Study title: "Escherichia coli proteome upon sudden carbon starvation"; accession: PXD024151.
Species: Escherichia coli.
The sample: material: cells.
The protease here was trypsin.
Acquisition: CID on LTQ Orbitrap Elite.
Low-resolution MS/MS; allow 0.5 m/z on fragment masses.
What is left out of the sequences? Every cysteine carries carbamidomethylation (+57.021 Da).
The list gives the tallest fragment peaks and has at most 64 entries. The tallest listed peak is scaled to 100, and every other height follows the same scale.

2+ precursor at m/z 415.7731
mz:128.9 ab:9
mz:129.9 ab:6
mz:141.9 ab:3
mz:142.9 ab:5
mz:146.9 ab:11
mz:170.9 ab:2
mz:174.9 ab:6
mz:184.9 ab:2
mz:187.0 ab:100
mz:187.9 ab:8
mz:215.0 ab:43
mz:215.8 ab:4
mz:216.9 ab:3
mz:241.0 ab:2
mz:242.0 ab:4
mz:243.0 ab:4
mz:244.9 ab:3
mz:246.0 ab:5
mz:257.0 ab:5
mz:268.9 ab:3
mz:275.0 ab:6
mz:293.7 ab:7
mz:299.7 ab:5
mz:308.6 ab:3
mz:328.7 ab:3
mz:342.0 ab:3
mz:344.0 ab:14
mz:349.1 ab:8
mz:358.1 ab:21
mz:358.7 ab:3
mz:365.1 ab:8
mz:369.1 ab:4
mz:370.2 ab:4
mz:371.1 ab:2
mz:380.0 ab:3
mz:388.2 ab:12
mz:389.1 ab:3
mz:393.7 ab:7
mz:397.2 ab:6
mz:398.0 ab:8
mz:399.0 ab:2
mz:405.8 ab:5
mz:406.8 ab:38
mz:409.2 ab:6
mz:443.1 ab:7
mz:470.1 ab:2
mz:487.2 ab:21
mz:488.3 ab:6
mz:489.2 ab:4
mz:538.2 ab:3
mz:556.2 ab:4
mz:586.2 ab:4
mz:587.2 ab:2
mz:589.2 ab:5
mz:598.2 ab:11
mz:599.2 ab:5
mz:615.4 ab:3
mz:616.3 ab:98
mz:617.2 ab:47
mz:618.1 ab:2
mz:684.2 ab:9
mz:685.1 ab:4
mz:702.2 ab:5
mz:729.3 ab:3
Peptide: TLEVLKK - very high, 98%
Chemical formula: C38H71N9O11 | Share of listed intensity explained: 70% | Stretches of unproven order: none
Marked peaks: 146.9 [y1 +K], 275.0 [y2 +K], 388.2 [y3 +L], 487.2 [y4 +V], 616.3 [y5 +E], 729.3 [y6 +L], 365.1 [y6++], 215.0 [b2 +TL], 344.0 [b3 +E], 443.1 [b4 +V], 556.2 [b5 +L], 684.2 [b6 +K], 128.9 [y1-H2O], 598.2 [y5-H2O], 538.2 [b5-H2O], 187.0 [a2], 406.8 [parent-H2O++], 389.1 [y3 iso1], 488.3 [y4 iso1], 617.2 [y5 iso1], 685.1 [b6 iso1]